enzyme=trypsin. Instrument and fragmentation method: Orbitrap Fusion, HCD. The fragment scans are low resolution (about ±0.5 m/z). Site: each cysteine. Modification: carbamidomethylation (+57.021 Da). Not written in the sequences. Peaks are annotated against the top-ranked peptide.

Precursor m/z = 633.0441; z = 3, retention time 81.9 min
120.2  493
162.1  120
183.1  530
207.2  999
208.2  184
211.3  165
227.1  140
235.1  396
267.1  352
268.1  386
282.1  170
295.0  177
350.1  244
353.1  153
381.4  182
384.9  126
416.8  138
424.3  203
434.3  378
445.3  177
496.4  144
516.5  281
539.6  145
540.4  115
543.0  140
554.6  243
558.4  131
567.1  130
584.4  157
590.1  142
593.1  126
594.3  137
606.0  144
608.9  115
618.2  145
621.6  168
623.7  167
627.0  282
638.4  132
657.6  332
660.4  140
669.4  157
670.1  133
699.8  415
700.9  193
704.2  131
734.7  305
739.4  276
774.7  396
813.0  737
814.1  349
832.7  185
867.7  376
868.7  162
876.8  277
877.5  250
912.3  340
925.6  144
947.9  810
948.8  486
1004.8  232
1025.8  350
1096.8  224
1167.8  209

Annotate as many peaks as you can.
445.3: y4, 558.4: y5, 657.6: y6, 867.7: y8, 434.3: y8++, 1025.8: y10, 1096.8: y11, 1167.8: y12, 584.4: y12++, 669.4: y14++, 774.7: y16++, 235.1: b2, 350.1: b3, 207.2: a2, 120.2: immonium F, 868.7: y8 iso1

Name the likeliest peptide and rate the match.
  SFDPIGLAAGTPIVIVAKK [99%]

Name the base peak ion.
Peak at m/z 207.2, assigned a2: the first 2 residues (SF), charge 1+, minus CO.

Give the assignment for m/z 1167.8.
mz=1167.8; ion=y12; description=the last 12 residues (AAGTPIVIVAKK), charge 1+